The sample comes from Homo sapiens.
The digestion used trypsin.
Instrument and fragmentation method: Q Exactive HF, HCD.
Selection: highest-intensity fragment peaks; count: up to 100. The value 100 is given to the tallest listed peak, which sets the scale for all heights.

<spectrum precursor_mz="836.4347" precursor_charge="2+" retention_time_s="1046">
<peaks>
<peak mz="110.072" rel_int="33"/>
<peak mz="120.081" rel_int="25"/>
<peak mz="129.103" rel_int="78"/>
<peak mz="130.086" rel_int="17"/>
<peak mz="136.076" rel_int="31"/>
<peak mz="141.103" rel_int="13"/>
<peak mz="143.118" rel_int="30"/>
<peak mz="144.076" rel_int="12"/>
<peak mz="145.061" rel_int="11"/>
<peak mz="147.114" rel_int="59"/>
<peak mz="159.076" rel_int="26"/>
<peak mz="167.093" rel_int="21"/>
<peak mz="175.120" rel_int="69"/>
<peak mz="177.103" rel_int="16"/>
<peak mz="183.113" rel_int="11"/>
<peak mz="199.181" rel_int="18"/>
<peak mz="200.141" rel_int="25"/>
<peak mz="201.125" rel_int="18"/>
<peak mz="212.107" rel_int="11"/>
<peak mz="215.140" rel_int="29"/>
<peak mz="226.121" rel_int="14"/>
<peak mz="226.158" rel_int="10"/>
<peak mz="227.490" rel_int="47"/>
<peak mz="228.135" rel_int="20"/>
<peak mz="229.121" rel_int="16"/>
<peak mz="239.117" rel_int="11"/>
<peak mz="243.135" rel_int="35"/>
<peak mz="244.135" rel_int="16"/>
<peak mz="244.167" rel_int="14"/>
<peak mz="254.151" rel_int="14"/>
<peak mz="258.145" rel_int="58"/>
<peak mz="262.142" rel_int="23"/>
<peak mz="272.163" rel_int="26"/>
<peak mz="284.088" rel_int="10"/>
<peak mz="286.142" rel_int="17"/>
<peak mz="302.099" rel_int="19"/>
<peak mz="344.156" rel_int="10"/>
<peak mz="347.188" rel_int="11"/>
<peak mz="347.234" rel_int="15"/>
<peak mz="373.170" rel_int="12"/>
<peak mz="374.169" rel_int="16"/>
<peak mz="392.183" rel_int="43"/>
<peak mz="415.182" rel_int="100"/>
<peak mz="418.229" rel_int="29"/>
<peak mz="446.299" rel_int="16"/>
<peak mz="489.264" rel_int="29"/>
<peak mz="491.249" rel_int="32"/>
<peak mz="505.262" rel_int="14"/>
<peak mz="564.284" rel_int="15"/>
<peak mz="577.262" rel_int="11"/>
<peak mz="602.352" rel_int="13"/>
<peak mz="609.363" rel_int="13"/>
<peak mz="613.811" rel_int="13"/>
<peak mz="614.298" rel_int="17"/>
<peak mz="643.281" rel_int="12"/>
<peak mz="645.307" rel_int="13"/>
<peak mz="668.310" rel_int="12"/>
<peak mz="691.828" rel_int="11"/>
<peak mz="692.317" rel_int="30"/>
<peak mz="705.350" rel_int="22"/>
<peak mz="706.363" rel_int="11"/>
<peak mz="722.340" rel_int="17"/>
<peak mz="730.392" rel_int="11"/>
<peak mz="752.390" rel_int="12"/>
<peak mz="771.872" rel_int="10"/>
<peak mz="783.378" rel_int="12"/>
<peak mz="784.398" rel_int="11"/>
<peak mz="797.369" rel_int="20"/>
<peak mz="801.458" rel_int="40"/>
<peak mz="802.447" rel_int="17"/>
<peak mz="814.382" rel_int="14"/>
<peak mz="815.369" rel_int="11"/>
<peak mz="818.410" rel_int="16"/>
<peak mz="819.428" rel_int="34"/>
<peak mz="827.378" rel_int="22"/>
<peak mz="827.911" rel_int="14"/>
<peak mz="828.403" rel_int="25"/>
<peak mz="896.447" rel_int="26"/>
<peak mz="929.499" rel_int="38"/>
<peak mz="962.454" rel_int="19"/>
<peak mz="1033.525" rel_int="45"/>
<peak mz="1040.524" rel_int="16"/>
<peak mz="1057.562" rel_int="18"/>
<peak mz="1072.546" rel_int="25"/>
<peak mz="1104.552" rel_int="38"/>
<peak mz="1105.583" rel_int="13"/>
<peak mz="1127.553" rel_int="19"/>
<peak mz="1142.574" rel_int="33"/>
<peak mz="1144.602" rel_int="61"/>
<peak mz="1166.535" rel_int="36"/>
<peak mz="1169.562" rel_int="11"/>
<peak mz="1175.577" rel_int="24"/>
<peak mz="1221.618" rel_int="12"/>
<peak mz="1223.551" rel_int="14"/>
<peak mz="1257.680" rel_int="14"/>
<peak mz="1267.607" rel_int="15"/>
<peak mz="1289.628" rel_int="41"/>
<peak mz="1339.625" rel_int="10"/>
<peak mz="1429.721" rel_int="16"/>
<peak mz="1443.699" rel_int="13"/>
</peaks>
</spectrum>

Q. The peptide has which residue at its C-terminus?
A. Lysine, i.e. K.

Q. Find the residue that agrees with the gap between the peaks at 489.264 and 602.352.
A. Here the gap is 113.088, a match for leucine or isoleucine (L/I) with its residue mass of 113.084.

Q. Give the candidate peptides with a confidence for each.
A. IED[Carbamidomethyl]LSQQAQLAAAEK [good, 90%]

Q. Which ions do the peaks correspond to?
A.
147.11  y1
347.19  y3
418.23  y4
489.26  y5
602.35  y6
801.46  y8
929.50  y9
1057.56  y10
1144.60  y11
1257.68  y12
1429.72  y13
243.14  b2
415.18  b3
129.10  y1-H2O
130.09  y1-NH3
258.15  y2-H2O
1040.52  y10-NH3
1127.55  y11-NH3
564.28  y11-NH3 2+
706.36  y13-H2O 2+
215.14  a2
827.91  precursor-NH3 2+
344.16  internal-SQQ
373.17  internal-D[Carbamidomethyl]LS